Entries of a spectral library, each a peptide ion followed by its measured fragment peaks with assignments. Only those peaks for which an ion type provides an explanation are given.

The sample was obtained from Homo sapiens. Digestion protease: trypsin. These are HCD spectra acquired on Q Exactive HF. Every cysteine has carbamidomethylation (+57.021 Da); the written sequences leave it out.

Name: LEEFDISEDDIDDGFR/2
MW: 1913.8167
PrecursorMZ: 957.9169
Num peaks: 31
102.055 9 imm E
120.081 30 imm F
158.092 8 y(1)-NH3
175.119 19 y(1)
201.123 13 int(IS)
215.139 66 a(2)
243.134 96 b(2)
249.123 12 int(EF-CO)
259.093 16 int(EE)
259.108 17 int(EF-H2O)
263.102 14 int(FD)
277.118 9 int(EF)
372.176 40 b(3)
374.136 21 int(EFD-H2O)
379.209 79 y(3)
388.152 7 int(EEF-H2O)
392.144 16 int(EFD)
406.160 4 int(EEF)
494.235 37 y(4)
521.188 7 int(EEFD)
609.263 13 y(5)
616.261 5 b(5)-H2O
634.275 20 b(5)
722.347 26 y(6)
837.373 27 y(7)
952.400 18 y(8)
1081.446 24 y(9)
1168.476 100 y(10)
1281.562 30 y(11)
1396.587 29 y(12)
1543.648 11 y(13)
Probability correct: 99%